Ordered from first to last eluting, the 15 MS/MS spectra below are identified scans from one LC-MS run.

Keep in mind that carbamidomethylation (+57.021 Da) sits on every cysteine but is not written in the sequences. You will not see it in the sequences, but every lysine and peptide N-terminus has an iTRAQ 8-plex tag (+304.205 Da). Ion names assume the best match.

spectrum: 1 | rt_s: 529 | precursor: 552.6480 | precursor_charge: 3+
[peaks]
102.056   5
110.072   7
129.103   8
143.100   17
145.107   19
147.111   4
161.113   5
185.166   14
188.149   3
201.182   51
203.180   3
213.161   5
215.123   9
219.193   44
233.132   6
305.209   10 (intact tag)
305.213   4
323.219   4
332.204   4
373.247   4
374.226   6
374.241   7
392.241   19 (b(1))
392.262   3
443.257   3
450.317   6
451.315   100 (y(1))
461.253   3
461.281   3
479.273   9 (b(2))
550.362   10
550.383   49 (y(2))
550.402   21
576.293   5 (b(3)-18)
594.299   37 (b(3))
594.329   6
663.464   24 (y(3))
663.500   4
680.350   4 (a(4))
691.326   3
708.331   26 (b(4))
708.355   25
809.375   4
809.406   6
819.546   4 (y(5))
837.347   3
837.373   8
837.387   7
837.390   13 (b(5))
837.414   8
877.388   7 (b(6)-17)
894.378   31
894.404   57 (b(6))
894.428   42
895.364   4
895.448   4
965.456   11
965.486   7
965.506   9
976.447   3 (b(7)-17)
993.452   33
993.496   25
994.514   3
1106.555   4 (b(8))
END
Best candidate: SSDNEGVIVK
Chance of being right: 99%

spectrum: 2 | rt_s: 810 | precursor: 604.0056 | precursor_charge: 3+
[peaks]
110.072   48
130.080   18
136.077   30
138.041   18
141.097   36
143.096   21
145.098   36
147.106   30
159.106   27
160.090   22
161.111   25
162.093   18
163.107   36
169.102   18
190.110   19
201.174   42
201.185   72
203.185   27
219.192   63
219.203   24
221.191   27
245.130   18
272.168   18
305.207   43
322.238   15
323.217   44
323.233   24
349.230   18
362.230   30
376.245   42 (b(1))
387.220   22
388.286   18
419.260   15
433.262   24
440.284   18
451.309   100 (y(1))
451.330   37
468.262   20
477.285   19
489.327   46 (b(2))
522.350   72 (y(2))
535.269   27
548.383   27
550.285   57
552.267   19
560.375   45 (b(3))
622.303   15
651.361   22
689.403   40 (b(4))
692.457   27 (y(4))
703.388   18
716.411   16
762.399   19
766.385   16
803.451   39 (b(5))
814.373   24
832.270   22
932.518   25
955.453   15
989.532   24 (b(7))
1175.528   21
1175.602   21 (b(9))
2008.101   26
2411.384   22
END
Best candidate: ALAENEGEGLAK
Chance of being right: 99%

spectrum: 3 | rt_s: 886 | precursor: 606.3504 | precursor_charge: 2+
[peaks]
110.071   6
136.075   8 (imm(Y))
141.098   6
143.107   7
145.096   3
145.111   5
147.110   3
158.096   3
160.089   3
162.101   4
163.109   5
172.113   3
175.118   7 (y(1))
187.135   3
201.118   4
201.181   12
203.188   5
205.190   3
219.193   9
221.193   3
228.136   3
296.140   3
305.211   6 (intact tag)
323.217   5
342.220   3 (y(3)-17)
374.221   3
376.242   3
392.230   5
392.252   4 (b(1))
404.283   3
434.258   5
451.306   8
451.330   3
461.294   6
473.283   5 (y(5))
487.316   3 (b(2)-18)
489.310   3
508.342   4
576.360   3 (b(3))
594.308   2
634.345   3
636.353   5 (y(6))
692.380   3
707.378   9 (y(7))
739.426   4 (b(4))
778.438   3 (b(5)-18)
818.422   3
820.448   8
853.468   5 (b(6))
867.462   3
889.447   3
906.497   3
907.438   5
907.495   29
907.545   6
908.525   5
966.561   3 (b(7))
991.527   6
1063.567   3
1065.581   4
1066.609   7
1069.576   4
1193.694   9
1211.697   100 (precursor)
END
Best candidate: SLAYGGLAR
Chance of being right: 99%

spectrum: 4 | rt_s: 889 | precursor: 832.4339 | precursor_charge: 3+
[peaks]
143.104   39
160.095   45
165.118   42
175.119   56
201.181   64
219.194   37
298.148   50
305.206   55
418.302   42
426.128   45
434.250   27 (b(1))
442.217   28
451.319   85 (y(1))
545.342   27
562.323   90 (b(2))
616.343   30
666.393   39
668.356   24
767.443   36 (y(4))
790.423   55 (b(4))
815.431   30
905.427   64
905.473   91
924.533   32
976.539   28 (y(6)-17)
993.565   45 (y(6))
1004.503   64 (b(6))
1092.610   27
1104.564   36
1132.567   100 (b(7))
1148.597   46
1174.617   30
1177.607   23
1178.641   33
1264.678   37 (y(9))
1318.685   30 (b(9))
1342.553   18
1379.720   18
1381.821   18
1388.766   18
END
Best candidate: EQLDDVQVSPSPETSQK
Chance of being right: 99%

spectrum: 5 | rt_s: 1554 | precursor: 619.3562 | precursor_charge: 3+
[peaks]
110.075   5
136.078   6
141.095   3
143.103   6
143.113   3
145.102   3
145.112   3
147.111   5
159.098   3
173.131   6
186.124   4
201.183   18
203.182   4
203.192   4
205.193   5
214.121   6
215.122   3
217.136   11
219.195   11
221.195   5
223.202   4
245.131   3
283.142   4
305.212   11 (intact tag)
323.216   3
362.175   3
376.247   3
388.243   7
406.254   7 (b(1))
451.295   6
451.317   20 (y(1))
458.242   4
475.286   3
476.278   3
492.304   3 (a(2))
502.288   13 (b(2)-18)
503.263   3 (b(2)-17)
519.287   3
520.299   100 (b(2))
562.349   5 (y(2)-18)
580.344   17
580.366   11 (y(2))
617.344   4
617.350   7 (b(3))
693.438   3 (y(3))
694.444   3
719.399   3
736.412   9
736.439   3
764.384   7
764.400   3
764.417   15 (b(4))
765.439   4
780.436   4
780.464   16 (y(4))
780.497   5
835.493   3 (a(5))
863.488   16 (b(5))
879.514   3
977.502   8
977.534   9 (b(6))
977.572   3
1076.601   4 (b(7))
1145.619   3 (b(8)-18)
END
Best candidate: TNPFVNVSLEK
Chance of being right: 99%

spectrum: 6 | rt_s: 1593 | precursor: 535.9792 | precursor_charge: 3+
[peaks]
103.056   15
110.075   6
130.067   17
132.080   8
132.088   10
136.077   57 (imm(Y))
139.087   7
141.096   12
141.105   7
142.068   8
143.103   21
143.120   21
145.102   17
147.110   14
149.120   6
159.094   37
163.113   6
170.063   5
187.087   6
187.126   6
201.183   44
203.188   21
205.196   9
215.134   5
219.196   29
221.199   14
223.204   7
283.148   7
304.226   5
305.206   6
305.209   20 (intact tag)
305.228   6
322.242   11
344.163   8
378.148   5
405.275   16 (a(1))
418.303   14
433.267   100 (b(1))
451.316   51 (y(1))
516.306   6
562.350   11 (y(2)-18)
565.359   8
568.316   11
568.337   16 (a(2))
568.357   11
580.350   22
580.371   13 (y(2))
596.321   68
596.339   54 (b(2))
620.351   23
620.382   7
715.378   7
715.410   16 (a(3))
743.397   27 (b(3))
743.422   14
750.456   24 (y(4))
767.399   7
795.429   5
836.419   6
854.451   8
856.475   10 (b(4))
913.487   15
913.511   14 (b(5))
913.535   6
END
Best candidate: QYFLGLEK
Chance of being right: 99%

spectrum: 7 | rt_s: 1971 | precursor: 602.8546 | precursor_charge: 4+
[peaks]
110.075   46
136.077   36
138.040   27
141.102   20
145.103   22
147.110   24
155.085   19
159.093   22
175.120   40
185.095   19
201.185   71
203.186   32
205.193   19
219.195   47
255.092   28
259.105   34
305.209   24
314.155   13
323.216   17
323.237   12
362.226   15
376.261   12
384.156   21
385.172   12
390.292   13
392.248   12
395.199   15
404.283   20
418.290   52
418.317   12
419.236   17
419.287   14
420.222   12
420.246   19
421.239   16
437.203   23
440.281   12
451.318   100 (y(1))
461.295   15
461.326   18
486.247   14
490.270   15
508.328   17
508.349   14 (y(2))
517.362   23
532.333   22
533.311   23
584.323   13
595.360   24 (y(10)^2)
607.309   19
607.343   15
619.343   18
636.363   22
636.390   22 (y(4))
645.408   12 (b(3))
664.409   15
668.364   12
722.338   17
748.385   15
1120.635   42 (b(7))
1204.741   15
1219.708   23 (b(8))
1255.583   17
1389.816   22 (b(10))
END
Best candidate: RPSTFLNVVALGNVGAGK
Chance of being right: 90%

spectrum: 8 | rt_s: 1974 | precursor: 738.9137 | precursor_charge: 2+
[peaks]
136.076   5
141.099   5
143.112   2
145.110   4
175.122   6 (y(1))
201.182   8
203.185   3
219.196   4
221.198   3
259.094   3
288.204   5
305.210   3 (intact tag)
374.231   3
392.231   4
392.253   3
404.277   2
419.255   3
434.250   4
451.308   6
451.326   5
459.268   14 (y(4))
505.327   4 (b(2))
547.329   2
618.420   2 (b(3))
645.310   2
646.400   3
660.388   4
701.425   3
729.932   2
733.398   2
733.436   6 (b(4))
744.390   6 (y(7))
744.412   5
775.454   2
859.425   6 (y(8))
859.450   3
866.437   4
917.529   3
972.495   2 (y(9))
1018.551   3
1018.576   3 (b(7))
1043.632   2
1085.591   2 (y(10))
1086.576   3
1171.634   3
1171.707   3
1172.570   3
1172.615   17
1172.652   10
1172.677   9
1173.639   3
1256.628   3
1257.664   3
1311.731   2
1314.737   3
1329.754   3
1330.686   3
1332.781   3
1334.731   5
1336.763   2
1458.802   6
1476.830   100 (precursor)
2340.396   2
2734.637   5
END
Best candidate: SLLDVADNLGR
Chance of being right: 90%

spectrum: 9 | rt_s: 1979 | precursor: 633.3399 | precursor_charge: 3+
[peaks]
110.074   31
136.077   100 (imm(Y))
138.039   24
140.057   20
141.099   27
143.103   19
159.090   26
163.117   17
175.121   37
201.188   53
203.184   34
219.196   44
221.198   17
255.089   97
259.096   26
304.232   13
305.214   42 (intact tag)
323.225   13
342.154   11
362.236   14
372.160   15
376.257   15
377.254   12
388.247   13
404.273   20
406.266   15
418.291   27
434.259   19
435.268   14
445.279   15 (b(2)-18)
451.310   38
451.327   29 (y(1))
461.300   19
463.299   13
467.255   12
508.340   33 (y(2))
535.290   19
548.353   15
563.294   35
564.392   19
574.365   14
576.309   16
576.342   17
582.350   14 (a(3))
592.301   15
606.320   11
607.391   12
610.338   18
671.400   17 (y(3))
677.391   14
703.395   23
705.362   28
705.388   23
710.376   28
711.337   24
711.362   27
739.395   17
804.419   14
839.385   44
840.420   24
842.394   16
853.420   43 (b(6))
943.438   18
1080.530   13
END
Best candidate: ASFAGDLNFYGK
Chance of being right: 90%

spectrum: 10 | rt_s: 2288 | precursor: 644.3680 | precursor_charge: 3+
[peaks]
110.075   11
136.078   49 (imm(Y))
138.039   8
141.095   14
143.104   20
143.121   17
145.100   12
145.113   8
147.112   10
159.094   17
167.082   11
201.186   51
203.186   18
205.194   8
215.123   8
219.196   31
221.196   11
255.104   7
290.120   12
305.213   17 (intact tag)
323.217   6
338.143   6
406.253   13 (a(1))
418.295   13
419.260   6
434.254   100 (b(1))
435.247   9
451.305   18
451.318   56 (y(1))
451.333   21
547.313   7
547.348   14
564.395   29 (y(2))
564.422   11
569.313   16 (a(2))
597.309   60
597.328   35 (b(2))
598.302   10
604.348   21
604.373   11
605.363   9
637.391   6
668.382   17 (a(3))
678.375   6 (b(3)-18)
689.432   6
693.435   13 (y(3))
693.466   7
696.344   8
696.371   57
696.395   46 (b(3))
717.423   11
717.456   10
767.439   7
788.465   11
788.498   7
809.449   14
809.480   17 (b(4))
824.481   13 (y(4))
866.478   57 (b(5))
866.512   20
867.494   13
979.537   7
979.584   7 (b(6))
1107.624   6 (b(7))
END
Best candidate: EYVLGLQMELK
Chance of being right: 99%

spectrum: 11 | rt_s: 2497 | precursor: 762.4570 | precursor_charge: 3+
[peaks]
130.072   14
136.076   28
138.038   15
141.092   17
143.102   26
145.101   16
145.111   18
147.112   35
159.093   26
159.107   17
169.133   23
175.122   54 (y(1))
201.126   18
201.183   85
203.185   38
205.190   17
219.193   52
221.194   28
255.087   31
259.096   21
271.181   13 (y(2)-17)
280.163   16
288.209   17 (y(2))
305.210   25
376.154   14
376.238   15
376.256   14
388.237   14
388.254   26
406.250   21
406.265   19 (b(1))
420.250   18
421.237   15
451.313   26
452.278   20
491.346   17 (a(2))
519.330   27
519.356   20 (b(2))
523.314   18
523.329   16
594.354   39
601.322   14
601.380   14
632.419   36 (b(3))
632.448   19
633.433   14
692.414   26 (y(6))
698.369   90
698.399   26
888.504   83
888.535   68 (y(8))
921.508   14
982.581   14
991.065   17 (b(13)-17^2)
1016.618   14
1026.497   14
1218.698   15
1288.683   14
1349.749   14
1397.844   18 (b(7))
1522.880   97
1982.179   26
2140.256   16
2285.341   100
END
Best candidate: TLLFGEKPVTVFGIR
Chance of being right: 90%

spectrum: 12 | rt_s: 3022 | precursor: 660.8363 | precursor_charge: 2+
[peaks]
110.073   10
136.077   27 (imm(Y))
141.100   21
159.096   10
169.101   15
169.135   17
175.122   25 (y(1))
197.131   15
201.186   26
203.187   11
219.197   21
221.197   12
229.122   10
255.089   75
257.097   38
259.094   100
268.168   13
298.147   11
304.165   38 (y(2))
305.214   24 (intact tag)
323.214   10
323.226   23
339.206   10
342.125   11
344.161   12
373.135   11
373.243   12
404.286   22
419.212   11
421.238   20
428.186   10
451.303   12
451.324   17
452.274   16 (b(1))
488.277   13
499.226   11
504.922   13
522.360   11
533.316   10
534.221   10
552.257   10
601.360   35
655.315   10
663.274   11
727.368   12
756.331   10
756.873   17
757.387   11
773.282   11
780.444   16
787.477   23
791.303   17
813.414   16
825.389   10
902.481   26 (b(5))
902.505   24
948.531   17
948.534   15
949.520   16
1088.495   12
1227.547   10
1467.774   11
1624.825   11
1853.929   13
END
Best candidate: FSLYSDER
Chance of being right: 90%

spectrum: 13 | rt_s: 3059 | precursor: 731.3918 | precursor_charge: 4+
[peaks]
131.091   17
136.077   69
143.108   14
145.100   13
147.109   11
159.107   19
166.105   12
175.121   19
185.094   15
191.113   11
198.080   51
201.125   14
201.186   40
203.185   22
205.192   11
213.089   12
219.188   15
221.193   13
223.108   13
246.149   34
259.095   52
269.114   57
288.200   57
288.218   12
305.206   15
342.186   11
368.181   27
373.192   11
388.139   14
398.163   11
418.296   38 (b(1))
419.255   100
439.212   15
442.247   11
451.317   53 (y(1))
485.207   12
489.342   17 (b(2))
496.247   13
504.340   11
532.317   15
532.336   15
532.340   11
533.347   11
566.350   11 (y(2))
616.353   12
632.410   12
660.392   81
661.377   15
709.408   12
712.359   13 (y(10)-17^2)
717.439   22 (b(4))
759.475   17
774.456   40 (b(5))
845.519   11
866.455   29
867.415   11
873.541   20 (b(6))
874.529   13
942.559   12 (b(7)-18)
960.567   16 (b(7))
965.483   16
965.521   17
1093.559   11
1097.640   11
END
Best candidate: LALDGVSPSAGLPPFGAIEEMDK
Chance of being right: 90%

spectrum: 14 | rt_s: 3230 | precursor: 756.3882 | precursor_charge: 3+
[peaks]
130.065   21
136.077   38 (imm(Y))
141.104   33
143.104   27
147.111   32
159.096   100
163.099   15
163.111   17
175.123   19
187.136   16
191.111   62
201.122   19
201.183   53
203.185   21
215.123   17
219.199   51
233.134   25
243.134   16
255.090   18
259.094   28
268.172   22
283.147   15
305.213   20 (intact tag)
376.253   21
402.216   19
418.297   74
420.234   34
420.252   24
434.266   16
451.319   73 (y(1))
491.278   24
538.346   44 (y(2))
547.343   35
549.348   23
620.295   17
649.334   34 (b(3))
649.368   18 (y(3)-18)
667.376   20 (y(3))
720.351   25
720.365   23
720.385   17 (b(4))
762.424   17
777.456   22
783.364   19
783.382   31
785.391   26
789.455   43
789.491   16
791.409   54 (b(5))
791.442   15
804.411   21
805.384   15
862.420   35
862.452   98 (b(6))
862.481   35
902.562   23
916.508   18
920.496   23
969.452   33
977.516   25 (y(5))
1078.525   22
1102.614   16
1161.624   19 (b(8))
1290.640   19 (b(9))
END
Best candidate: TQDAAAWLEYFESK
Chance of being right: 99%

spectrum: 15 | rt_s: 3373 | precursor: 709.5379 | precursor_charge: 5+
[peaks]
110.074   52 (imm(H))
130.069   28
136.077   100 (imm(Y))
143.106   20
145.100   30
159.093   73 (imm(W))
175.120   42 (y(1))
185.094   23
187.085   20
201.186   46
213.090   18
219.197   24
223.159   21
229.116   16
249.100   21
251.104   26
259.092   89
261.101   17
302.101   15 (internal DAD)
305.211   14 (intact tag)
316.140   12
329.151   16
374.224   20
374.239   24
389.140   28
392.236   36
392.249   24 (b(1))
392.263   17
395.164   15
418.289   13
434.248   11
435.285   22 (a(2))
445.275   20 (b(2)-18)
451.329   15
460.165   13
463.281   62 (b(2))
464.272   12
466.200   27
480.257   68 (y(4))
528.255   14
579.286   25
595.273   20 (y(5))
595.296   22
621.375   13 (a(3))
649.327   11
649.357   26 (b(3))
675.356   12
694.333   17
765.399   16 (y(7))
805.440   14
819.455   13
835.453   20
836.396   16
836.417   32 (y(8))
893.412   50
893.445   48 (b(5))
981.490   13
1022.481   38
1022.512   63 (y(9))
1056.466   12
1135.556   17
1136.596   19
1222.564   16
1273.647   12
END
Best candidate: SAWEDYTTASDADLIAEQHIWAAVDAYAR
Chance of being right: 90%

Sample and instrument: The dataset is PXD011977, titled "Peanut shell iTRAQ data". The sample comes from Arachis hypogaea. Recorded for this sample: run type: fraction series; material: shell; extract: high-pH reversed-phase peptide fraction; itraq channels: mixed treatment conditions. Proteins were proteolysed with trypsin. MS used: TripleTOF 5600.